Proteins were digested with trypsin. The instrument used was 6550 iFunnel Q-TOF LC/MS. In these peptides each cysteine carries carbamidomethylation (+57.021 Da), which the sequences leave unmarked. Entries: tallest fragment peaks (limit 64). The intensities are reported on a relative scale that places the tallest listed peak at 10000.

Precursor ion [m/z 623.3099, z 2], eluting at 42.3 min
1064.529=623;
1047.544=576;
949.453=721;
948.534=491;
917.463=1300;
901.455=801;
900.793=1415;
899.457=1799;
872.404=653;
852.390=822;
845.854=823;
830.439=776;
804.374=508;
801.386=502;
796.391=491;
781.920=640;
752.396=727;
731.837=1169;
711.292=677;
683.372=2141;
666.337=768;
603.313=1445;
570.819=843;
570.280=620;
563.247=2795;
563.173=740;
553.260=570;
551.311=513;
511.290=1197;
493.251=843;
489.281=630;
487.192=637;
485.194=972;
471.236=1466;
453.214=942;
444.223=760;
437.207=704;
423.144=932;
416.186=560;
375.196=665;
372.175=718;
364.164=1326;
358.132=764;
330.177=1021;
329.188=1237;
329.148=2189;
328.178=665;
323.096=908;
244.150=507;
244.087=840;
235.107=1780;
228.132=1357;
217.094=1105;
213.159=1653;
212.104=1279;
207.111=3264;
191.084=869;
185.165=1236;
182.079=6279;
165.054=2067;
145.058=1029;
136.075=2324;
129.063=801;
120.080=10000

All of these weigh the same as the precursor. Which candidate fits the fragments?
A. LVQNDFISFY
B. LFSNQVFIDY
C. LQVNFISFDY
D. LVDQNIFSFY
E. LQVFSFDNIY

Chosen: D (LVDQNIFSFY). Matched b and y ions per candidate: 8 for A, 2 for B, 2 for C, 10 for D and 2 for E.

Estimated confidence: 0.99
Labelled peaks:
mz,ion
120.080,immonium F
136.075,immonium Y
182.079,y1+
185.165,a2+
207.111,FS-CO internal
213.159,b2+
217.094,FS-H2O internal
228.132,NI internal
235.107,FS internal
329.148,y2+
358.132,DQN internal
416.186,y3+
553.260,b5-NH3+
563.247,y4+
570.280,b5+
666.337,b6-NH3+
683.372,b6+
830.439,b7+
899.457,b8-H2O+
917.463,b8+
1064.529,b9+